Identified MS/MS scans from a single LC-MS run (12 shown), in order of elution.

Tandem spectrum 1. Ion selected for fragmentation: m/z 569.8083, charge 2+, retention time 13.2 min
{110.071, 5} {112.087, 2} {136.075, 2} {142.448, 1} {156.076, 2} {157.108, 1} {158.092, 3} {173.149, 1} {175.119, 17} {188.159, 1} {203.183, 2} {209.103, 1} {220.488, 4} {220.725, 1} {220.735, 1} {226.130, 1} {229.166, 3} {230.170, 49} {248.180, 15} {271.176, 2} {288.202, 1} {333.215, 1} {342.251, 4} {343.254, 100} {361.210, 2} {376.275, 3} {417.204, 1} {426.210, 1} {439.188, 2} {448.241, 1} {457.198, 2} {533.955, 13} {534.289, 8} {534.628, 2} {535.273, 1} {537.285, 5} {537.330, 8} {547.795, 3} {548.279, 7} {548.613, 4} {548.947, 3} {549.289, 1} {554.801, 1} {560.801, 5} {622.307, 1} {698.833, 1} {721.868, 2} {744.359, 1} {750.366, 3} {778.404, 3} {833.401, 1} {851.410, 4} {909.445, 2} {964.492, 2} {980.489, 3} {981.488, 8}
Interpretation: [+229.1629]-MSSSQTIR - 90%
Modifications: a TMT 6/10/11-plex tag on the N-terminus; Mass error: +0.5 ppm; Matched intensity: 31%; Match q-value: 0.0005
Ions assigned: [(175.119, "y(1) +R"), (288.202, "y(2) +I"), (778.404, "y(7)"), (361.210, "b(1) +[+229.1629]-M"), (448.241, "b(2) +S"), (535.273, "b(3) +S"), (622.307, "b(4) +S"), (750.366, "b(5) +Q"), (851.410, "b(6) +T"), (964.492, "b(7) +I"), (157.108, "y(1)-H2O"), (158.092, "y(1)-NH3"), (271.176, "y(2)-NH3"), (833.401, "b(6)-H2O"), (333.215, "a(1)"), (560.801, "p-H2O^2+"), (112.087, "imm R-NH3"), (230.170, "intact tag")]

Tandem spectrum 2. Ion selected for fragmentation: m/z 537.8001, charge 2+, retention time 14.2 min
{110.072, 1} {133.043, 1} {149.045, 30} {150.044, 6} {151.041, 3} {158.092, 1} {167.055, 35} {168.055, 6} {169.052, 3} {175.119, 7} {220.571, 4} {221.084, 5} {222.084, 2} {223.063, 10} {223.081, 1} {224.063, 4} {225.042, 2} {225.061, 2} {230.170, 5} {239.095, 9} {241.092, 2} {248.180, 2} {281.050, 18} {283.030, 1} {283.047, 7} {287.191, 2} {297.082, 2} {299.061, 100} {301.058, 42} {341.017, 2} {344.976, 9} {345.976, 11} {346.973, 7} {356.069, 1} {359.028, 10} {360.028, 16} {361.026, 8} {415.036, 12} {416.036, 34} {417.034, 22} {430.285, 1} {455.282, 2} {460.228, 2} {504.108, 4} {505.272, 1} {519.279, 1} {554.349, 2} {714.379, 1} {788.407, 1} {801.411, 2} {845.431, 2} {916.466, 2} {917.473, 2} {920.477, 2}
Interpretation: [+229.1629]-GPAVC[+57.0215]SVR - 90%
Modifications: a TMT 6/10/11-plex tag on the N-terminus and carbamidomethylation on C5; Mass error: +0.2 ppm; Matched intensity: 5%; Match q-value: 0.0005
Ions assigned: [(175.119, "y(1) +R"), (788.407, "y(7)"), (287.191, "b(1) +[+229.1629]-G"), (455.282, "b(3) +PA"), (554.349, "b(4) +V"), (714.379, "b(5) +C[+57.0215]"), (801.411, "b(6) +S"), (158.092, "y(1)-NH3"), (133.043, "imm C(cam)"), (230.170, "intact tag")]

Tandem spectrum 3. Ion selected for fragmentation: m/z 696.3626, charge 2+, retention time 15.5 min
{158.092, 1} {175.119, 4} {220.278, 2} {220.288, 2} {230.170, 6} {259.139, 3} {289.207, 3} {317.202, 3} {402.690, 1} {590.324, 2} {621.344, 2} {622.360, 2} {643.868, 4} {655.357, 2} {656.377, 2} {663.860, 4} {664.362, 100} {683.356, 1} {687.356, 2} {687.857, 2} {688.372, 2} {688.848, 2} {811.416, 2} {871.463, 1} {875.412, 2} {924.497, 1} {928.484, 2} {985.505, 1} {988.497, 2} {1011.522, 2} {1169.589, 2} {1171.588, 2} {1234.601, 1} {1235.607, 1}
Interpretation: [+229.1629]-SM[+15.9949]GPEGAIQTR - 90%
Modifications: a TMT 6/10/11-plex tag on the N-terminus and oxidation on M2; Mass error: +2.1 ppm; Matched intensity: 81%; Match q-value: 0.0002
Ions assigned: [(175.119, "y(1) +R"), (871.463, "y(8)"), (928.484, "y(9) +G"), (317.202, "b(1) +[+229.1629]-S"), (875.412, "b(7)"), (988.497, "b(8) +I"), (158.092, "y(1)-NH3"), (259.139, "y(2)-NH3"), (1011.522, "y(10)-CH4SO"), (683.356, "b(5)-CH4SO"), (811.416, "b(7)-CH4SO"), (924.497, "b(8)-CH4SO"), (289.207, "a(1)"), (664.362, "p-CH4SO^2+"), (687.356, "p-H2O^2+"), (230.170, "intact tag"), (687.857, "p-H2O^2+ M+1")]

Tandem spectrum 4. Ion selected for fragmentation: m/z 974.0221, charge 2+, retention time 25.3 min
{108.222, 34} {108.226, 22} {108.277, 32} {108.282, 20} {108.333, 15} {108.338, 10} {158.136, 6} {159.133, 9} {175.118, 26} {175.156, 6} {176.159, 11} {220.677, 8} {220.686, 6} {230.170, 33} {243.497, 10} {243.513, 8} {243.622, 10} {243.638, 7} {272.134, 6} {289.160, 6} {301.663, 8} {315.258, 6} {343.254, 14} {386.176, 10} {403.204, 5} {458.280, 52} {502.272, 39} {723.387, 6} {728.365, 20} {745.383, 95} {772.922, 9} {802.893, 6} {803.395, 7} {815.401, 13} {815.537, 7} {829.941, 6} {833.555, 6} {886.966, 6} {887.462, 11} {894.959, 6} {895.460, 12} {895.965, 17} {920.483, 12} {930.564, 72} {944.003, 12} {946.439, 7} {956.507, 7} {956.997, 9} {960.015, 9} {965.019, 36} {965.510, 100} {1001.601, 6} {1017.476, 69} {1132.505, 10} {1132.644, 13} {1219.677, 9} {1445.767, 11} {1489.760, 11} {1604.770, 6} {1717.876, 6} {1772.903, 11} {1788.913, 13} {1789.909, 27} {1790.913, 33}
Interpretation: [+229.1629]-LDK[+229.1629]DAMSPEVNNR - 99%
Modifications: a TMT 6/10/11-plex tag on the N-terminus and a TMT 6/10/11-plex tag on K3; Mass error: -0.0 ppm; Matched intensity: 64%; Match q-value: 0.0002
Ions assigned: [(175.118, "y(1) +R"), (289.160, "y(2) +N"), (403.204, "y(3) +N"), (502.272, "y(4) +V"), (728.365, "y(6) +PE"), (815.401, "y(7) +S"), (946.439, "y(8) +M"), (1017.476, "y(9) +A"), (1132.505, "y(10) +D"), (1489.760, "y(11) +K[+229.1629]"), (745.383, "y(11)^2+"), (802.893, "y(12)^2+ +D"), (343.254, "b(1) +[+229.1629]-L"), (458.280, "b(2) +D"), (815.537, "b(3) +K[+229.1629]"), (930.564, "b(4) +D"), (1001.601, "b(5) +A"), (1132.644, "b(6) +M"), (1219.677, "b(7) +S"), (1445.767, "b(9) +PE"), (723.387, "b(9)^2+"), (772.922, "b(10)^2+ +V"), (829.941, "b(11)^2+ +N"), (886.966, "b(12)^2+ +N"), (272.134, "y(2)-NH3"), (386.176, "y(3)-NH3"), (315.258, "a(1)"), (965.019, "p-H2O^2+"), (965.510, "p-NH3^2+"), (230.170, "intact tag"), (803.395, "y(12)^2+ M+1"), (887.462, "b(12)^2+ M+1")]

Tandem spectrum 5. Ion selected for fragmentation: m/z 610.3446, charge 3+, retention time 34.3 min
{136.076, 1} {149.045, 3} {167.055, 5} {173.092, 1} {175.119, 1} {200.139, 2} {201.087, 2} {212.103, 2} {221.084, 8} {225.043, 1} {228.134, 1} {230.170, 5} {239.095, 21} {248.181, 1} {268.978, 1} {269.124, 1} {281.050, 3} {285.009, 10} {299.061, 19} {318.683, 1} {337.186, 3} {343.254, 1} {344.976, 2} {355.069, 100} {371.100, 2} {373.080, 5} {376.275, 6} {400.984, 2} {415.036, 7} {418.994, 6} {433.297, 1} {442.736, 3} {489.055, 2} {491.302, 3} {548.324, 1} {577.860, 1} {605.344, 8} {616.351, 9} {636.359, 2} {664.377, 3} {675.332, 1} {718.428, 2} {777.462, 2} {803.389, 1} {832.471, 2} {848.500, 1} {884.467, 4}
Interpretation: [+229.1629]-IGTDPNGLNINDK[+229.1629] - 90%
Modifications: a TMT 6/10/11-plex tag on the N-terminus and a TMT 6/10/11-plex tag on K13; Mass error: +1.3 ppm; Matched intensity: 15%; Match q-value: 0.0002
Ions assigned: [(376.275, "y(1) +K[+229.1629]"), (491.302, "y(2) +D"), (605.344, "y(3) +N"), (718.428, "y(4) +I"), (832.471, "y(5) +N"), (343.254, "b(1) +[+229.1629]-I"), (616.351, "b(4) +GTD"), (884.467, "b(7) +PNG"), (230.170, "intact tag")]

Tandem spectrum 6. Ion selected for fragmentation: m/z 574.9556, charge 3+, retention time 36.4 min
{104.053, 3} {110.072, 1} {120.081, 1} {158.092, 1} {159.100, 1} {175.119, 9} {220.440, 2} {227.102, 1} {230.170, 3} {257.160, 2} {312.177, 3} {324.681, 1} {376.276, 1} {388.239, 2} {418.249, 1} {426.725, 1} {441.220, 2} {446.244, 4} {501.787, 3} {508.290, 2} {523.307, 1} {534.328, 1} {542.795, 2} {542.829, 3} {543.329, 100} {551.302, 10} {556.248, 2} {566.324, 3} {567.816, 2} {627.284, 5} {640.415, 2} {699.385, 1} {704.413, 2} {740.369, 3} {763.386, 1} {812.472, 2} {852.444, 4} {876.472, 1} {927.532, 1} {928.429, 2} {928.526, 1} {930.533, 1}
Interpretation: [+229.1629]-ASYPFGMLADEHR - 99%
Modifications: a TMT 6/10/11-plex tag on the N-terminus; Mass error: +3.0 ppm; Matched intensity: 26%; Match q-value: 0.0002
Ions assigned: [(175.119, "y(1) +R"), (312.177, "y(2) +H"), (441.220, "y(3) +E"), (556.248, "y(4) +D"), (627.284, "y(5) +A"), (740.369, "y(6) +L"), (928.429, "y(8) +GM"), (388.239, "b(2) +[+229.1629]-AS"), (551.302, "b(3) +Y"), (852.444, "b(6) +PFG"), (158.092, "y(1)-NH3"), (523.307, "a(3)"), (104.053, "imm M"), (110.072, "imm H"), (120.081, "imm F"), (230.170, "intact tag")]

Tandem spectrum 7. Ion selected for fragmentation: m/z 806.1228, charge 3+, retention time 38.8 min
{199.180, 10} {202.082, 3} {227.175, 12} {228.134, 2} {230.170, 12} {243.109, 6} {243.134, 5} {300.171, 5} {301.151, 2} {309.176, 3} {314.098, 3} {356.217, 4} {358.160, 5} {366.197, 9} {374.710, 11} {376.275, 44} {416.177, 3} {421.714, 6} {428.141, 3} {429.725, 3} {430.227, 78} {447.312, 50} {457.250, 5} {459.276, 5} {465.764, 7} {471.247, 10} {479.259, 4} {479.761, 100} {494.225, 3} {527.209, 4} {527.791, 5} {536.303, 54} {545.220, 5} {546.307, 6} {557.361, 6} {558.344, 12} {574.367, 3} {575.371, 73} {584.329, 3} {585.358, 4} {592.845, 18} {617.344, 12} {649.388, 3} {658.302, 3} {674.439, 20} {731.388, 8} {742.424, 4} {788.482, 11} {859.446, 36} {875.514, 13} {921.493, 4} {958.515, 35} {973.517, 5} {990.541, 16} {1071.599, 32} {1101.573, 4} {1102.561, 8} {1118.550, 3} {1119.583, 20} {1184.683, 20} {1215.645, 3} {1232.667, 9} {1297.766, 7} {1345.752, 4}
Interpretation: [+229.1629]-TQSANQVLLIEDSNVQAK[+229.1629] - 99%
Modifications: a TMT 6/10/11-plex tag on the N-terminus and a TMT 6/10/11-plex tag on K18; Mass error: +3.8 ppm; Matched intensity: 60%; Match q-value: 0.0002
Ions assigned: [(376.275, "y(1) +K[+229.1629]"), (447.312, "y(2) +A"), (575.371, "y(3) +Q"), (674.439, "y(4) +V"), (788.482, "y(5) +N"), (875.514, "y(6) +S"), (990.541, "y(7) +D"), (1119.583, "y(8) +E"), (1232.667, "y(9) +I"), (1345.752, "y(10) +L"), (459.276, "b(2) +[+229.1629]-TQ"), (546.307, "b(3) +S"), (617.344, "b(4) +A"), (731.388, "b(5) +N"), (859.446, "b(6) +Q"), (958.515, "b(7) +V"), (1071.599, "b(8) +L"), (1184.683, "b(9) +L"), (1297.766, "b(10) +I"), (557.361, "y(3)-H2O"), (558.344, "y(3)-NH3"), (973.517, "y(7)-NH3"), (1101.573, "y(8)-H2O"), (1102.561, "y(8)-NH3"), (1215.645, "y(9)-NH3"), (199.180, "int. LL-CO"), (202.082, "int. SN"), (227.175, "int. LL"), (228.134, "int. QV"), (243.109, "int. NQ"), (243.134, "int. IE"), (301.151, "int. SNV"), (356.217, "int. LIE"), (358.160, "int. IED"), (416.177, "int. DSNV"), (471.247, "int. LIED"), (230.170, "intact tag")]

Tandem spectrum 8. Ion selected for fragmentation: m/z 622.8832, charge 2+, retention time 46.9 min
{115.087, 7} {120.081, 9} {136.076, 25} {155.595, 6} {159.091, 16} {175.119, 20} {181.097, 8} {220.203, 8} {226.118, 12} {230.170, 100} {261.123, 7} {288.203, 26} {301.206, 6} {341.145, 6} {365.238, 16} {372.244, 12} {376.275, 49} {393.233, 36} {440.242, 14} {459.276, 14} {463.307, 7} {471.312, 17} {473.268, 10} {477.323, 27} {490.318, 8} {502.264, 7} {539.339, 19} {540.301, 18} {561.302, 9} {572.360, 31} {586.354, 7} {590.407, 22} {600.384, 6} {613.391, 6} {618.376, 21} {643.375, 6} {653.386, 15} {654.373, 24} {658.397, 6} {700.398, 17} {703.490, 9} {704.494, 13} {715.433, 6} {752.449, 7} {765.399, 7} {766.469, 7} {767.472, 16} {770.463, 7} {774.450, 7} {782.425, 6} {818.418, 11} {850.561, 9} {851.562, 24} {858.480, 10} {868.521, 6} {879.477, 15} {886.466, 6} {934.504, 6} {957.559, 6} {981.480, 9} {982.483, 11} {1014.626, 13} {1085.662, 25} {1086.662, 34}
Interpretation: [+229.1629]-AAVPFIELR - 90%
Modifications: a TMT 6/10/11-plex tag on the N-terminus; Mass error: +2.2 ppm; Matched intensity: 22%; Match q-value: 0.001
Ions assigned: [(175.119, "y(1) +R"), (288.203, "y(2) +L"), (774.450, "y(6)"), (301.206, "b(1) +[+229.1629]-A"), (372.244, "b(2) +A"), (471.312, "b(3) +V"), (715.433, "b(5) +PF"), (957.559, "b(7) +IE"), (120.081, "imm F"), (230.170, "intact tag")]
Likely also present: [+229.1629]-GWIGGWTPQDYK[+229.1629] (3+), giving y(1) 376.275, b(2) 473.268, y(2) 539.339, b(3) 586.354, b(4) 643.375, b(5) 700.398, y(4) 782.425, y(5) 879.477

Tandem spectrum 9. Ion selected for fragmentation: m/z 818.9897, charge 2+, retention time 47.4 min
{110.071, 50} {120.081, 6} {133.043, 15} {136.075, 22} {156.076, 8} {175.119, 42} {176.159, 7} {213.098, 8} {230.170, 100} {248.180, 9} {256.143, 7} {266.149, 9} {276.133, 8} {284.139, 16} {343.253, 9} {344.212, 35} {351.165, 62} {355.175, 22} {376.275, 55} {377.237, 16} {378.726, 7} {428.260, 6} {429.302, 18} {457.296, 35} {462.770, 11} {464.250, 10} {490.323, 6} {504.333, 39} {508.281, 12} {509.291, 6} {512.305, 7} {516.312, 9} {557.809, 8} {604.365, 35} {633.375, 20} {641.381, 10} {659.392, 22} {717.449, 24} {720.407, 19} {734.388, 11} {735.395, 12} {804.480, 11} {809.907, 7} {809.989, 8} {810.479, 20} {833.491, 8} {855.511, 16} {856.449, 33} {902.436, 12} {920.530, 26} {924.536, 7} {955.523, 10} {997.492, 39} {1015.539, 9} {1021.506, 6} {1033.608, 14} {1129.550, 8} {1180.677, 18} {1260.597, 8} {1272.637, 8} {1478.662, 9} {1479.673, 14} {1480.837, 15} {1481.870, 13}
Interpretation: [+229.1629]-NIFISLSEQK[+229.1629] - 99%
Modifications: a TMT 6/10/11-plex tag on the N-terminus and a TMT 6/10/11-plex tag on K10; Mass error: +2.9 ppm; Matched intensity: 42%; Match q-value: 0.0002
Ions assigned: [(376.275, "y(1) +K[+229.1629]"), (504.333, "y(2) +Q"), (633.375, "y(3) +E"), (720.407, "y(4) +S"), (833.491, "y(5) +L"), (920.530, "y(6) +S"), (1033.608, "y(7) +I"), (1180.677, "y(8) +F"), (344.212, "b(1) +[+229.1629]-N"), (457.296, "b(2) +I"), (604.365, "b(3) +F"), (717.449, "b(4) +I"), (804.480, "b(5) +S"), (429.302, "a(2)"), (810.479, "p-NH3^2+"), (120.081, "imm F"), (230.170, "intact tag")]

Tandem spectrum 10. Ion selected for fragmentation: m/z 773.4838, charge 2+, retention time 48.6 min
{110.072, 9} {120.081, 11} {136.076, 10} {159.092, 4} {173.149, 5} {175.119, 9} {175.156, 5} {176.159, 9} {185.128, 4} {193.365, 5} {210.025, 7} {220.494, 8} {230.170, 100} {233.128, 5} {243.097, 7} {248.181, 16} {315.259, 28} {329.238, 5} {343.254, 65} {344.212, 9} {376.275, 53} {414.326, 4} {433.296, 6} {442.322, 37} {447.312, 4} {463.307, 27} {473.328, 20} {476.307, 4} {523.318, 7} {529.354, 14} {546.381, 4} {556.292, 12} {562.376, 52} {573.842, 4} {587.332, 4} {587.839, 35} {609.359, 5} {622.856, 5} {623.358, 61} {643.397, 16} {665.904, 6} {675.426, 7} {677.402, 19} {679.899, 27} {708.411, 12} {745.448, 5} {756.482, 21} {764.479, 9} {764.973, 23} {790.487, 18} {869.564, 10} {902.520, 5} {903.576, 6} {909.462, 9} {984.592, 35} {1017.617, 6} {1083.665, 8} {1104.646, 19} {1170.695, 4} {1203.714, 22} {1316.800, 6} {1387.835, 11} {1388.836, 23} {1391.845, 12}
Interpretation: [+229.1629]-IVSNLLDVSK[+229.1629] - 99%
Modifications: a TMT 6/10/11-plex tag on the N-terminus and a TMT 6/10/11-plex tag on K10; Mass error: -0.8 ppm; Matched intensity: 58%; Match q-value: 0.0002
Ions assigned: [(376.275, "y(1) +K[+229.1629]"), (463.307, "y(2) +S"), (562.376, "y(3) +V"), (677.402, "y(4) +D"), (790.487, "y(5) +L"), (903.576, "y(6) +L"), (1017.617, "y(7) +N"), (1104.646, "y(8) +S"), (1203.714, "y(9) +V"), (343.254, "b(1) +[+229.1629]-I"), (442.322, "b(2) +V"), (529.354, "b(3) +S"), (643.397, "b(4) +N"), (756.482, "b(5) +L"), (869.564, "b(6) +L"), (984.592, "b(7) +D"), (1083.665, "b(8) +V"), (1170.695, "b(9) +S"), (315.259, "a(1)"), (414.326, "a(2)"), (764.479, "p-H2O^2+"), (764.973, "p-NH3^2+"), (230.170, "intact tag")]

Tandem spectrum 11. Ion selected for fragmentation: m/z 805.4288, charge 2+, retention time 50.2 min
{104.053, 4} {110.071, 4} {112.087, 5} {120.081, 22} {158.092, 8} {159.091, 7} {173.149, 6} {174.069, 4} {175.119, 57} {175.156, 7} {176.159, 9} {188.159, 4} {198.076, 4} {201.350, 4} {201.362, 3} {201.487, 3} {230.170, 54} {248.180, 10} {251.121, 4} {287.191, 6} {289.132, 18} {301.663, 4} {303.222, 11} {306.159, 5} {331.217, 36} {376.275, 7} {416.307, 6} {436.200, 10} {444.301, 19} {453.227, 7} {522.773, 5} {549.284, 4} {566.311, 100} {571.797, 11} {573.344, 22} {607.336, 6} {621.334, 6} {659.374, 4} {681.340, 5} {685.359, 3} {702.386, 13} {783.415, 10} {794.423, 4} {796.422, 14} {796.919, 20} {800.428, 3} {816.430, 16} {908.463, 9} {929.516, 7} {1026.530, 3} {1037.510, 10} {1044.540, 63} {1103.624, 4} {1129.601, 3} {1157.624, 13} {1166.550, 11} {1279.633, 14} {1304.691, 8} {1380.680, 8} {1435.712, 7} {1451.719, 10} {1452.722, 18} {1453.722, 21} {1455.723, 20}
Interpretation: [+229.1629]-TIEENLDLFMR - 99%
Modifications: a TMT 6/10/11-plex tag on the N-terminus; Mass error: +2.9 ppm; Matched intensity: 73%; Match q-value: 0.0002
Ions assigned: [(175.119, "y(1) +R"), (306.159, "y(2) +M"), (453.227, "y(3) +F"), (566.311, "y(4) +L"), (681.340, "y(5) +D"), (794.423, "y(6) +L"), (908.463, "y(7) +N"), (1037.510, "y(8) +E"), (1166.550, "y(9) +E"), (1279.633, "y(10) +I"), (331.217, "b(1) +[+229.1629]-T"), (444.301, "b(2) +I"), (573.344, "b(3) +E"), (702.386, "b(4) +E"), (816.430, "b(5) +N"), (929.516, "b(6) +L"), (1044.540, "b(7) +D"), (1157.624, "b(8) +L"), (1304.691, "b(9) +F"), (158.092, "y(1)-NH3"), (289.132, "y(2)-NH3"), (436.200, "y(3)-NH3"), (549.284, "y(4)-NH3"), (1026.530, "b(7)-H2O"), (303.222, "a(1)"), (416.307, "a(2)"), (796.422, "p-H2O^2+"), (796.919, "p-NH3^2+"), (104.053, "imm M"), (112.087, "imm R-NH3"), (120.081, "imm F"), (230.170, "intact tag")]

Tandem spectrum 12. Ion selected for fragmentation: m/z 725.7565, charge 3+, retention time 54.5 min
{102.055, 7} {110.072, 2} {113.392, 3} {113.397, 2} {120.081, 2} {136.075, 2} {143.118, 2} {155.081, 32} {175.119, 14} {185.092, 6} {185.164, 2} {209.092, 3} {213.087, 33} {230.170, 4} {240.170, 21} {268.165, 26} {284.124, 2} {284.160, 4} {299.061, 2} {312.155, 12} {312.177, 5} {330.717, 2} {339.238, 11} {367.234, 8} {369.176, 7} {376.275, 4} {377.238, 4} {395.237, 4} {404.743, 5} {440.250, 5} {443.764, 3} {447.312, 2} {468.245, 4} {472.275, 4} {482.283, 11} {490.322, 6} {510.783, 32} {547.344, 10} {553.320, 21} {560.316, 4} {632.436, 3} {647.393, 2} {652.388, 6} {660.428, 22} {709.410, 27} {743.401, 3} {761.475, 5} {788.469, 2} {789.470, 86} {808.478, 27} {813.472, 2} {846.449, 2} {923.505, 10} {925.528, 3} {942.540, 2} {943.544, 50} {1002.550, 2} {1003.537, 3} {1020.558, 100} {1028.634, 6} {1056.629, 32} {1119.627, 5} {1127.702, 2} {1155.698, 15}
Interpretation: [+229.1629]-FLGLEPGLVPDVGVAGIHR - 99%
Modifications: a TMT 6/10/11-plex tag on the N-terminus; Mass error: +2.9 ppm; Matched intensity: 88%; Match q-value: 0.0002
Ions assigned: [(175.119, "y(1) +R"), (312.177, "y(2) +H"), (482.283, "y(4) +GI"), (553.320, "y(5) +A"), (652.388, "y(6) +V"), (709.410, "y(7) +G"), (808.478, "y(8) +V"), (404.743, "y(8)^2+"), (923.505, "y(9) +D"), (1020.558, "y(10) +P"), (510.783, "y(10)^2+"), (1119.627, "y(11) +V"), (560.316, "y(11)^2+"), (377.238, "b(1) +[+229.1629]-F"), (490.322, "b(2) +L"), (547.344, "b(3) +G"), (660.428, "b(4) +L"), (789.470, "b(5) +E"), (943.544, "b(7) +PG"), (1056.629, "b(8) +L"), (1155.698, "b(9) +V"), (1002.550, "y(10)-H2O"), (1003.537, "y(10)-NH3"), (925.528, "b(7)-H2O"), (632.436, "a(4)"), (761.475, "a(5)"), (1028.634, "a(8)"), (1127.702, "a(9)"), (155.081, "int. PG"), (185.092, "int. PD-CO"), (213.087, "int. PD"), (268.165, "int. PGL"), (284.124, "int. EPG"), (312.155, "int. VPD"), (367.234, "int. PGLV"), (369.176, "int. PDVG"), (468.245, "int. PDVGV"), (102.055, "imm E"), (110.072, "imm H"), (120.081, "imm F"), (230.170, "intact tag")]

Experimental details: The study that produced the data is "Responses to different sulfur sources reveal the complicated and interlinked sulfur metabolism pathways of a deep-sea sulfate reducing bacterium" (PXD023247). This sample is of Oceanidesulfovibrio marinus origin. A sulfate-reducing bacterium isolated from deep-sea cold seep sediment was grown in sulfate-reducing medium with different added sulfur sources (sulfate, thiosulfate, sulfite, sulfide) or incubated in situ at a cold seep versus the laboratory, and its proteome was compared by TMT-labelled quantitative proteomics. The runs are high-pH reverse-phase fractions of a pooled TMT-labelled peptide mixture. Enzymatic digestion was performed using trypsin. The mass spectrometer used was Q Exactive Plus, with HCD as the fragmentation method.